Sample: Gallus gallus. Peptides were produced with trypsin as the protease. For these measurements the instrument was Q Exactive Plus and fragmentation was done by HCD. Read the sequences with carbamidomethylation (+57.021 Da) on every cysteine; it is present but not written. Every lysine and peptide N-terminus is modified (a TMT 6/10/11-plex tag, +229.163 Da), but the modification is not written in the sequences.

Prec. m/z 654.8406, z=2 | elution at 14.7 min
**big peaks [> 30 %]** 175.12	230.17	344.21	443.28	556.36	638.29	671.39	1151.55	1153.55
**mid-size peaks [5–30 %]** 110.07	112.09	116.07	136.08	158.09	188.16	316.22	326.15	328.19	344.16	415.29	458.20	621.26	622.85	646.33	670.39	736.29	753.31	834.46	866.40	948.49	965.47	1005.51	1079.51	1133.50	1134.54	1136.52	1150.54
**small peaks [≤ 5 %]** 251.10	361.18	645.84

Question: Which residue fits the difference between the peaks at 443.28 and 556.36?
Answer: The residue mass of leucine or isoleucine (L/I) is 113.08, which matches the gap of 113.08.

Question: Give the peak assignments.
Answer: 175.12 y1+ +R | 361.18 y3+ +GE | 638.29 y5+ +YN | 753.31 y6+ +D | 866.40 y7+ +I | 965.47 y8+ +V | 344.21 b1+ +N | 443.28 b2+ +V | 556.36 b3+ +I | 671.39 b4+ +D | 834.46 b5+ +Y | 948.49 b6+ +N | 1005.51 b7+ +G | 158.09 y1-NH3+ | 344.16 y3-NH3+ | 458.20 y4-NH3+ | 621.26 y5-NH3+ | 736.29 y6-NH3+ | 316.22 a1+ | 415.29 a2+ | 645.84 precursor-H2O++ | 646.33 precursor-NH3++ | 328.19 int(VID) | 112.09 R-NH3 immonium | 136.08 Y immonium | 230.17 tag ion

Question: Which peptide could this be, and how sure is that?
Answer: {"NVIDYNGER": 0.99}